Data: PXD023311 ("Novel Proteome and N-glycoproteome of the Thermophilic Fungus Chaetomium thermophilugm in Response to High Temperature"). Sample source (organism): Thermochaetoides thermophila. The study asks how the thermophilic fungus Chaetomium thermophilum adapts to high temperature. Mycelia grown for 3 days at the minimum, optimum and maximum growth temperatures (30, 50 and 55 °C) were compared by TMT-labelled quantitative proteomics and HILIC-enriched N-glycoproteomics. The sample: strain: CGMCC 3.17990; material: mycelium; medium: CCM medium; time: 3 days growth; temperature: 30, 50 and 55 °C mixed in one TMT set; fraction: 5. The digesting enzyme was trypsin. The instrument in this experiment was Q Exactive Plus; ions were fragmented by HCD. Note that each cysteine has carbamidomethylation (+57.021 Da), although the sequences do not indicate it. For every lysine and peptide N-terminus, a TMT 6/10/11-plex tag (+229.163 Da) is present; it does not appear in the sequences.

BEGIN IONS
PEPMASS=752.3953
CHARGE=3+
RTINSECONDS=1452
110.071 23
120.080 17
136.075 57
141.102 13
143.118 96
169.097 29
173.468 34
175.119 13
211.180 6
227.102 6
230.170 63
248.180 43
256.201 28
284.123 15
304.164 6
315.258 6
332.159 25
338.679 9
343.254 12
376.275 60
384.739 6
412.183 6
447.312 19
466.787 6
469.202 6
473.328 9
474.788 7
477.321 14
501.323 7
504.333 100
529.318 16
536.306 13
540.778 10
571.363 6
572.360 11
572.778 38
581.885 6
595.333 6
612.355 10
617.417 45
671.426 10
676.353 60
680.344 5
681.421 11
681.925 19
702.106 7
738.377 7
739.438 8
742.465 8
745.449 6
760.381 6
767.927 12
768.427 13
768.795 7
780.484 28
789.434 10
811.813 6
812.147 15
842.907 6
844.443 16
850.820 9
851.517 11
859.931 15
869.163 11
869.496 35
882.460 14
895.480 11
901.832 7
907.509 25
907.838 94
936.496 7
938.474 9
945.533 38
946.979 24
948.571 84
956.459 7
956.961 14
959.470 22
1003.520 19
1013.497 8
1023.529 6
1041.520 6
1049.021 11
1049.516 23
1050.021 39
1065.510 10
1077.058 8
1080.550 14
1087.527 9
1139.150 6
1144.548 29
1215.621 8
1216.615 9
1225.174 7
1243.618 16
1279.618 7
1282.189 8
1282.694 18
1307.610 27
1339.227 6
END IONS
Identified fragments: 376.275 (y1), 447.312 (y2), 504.333 (y3), 617.417 (y4), 780.484 (y5), 851.517 (y6), 948.571 (y7), 474.788 (y7++), 956.961 (y16++), 343.254 (b1), 529.318 (b3), 676.353 (b4), 844.443 (b6), 959.470 (b7), 1087.527 (b8), 1144.548 (b9), 1307.610 (b10), 612.355 (b4-CH4SO), 1023.529 (b8-CH4SO), 1080.550 (b9-CH4SO), 1243.618 (b10-CH4SO), 315.258 (a1), 501.323 (a3), 1279.618 (a10), 284.123 (int. PAD), 332.159 (int. YPA), 412.183 (int. PADQ), 469.202 (int. PADQG), 136.075 (Y immonium), 230.170 (tag ion)
Potential peptides:
  LGEM(+15.99)PADQGYPAYLGAK (confident)
Mods: oxidation on M4
Calculated mass: 2254.1710 Da
Matched intensity: 42%
Protein: V-type proton ATPase catalytic subunit A (CTHT_0027860, G0S792)
Taxon: Chaetomium thermophilum
Observed mass: 2254.164 Da